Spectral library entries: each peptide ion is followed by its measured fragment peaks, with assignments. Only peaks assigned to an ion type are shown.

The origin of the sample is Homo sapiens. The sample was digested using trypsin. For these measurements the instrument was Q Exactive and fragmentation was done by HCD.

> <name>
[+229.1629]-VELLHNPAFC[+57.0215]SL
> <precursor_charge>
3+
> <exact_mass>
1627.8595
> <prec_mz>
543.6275
"Ion m/z","intensity (%)","Annotation"
"102.06","3","imm(E)"
"110.07","74","imm(H)"
"120.08","76","imm(F)"
"132.10","29","y1"
"133.04","10","imm(C(cam))"
"141.10","4","PA-CO internal"
"169.10","17","PA internal"
"201.12","3","y2-H2O"
"212.10","10","NP internal"
"219.13","19","y2"
"230.17","45","intact tag"
"252.11","12","HN internal"
"283.14","3","NPA internal"
"301.24","3","a1"
"316.17","4","PAF internal"
"329.24","4","b1"
"411.26","61","b5++"
"458.28","14","b2"
"459.28","8","b6-H2O++"
"468.28","100","b6++"
"516.81","26","b7++"
"552.33","14","b8++"
"571.37","26","b3"
"684.45","45","b4"
"793.51","4","a5"
"821.51","9","b5"
How sure: 0.99

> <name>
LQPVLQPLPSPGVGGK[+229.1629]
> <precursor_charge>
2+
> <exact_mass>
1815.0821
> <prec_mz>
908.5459
"Ion m/z","intensity (%)","Annotation"
"101.07","9","imm(Q)"
"155.08","13","PG internal"
"157.10","6","GV internal"
"169.13","81","PV-CO internal"
"183.15","15","PL-CO internal"
"185.09","5","PS internal"
"197.13","100","PV internal"
"211.14","15","PL internal"
"214.15","8","a2"
"225.12","15","b2-NH3"
"230.17","40","intact tag"
"242.15","73","b2"
"254.15","6","PGV internal"
"310.21","57","PVL internal"
"325.19","8","QPV internal"
"339.20","16","b3"
"341.22","4","VLQ internal"
"376.28","14","y1"
"410.28","10","a4"
"420.26","8","b4-H2O"
"433.30","11","y2"
"438.24","5","PSPGV internal"
"438.27","38","b4"
"464.28","6","y8++"
"490.32","41","y3"
"551.36","9","b5"
"589.39","7","y4"
"624.37","7","y11-H2O++"
"646.41","10","y5"
"743.46","79","y6"
"830.49","13","y7"
"927.55","72","y8"
"1040.62","6","y9"
"1137.68","32","y10"
How sure: 0.99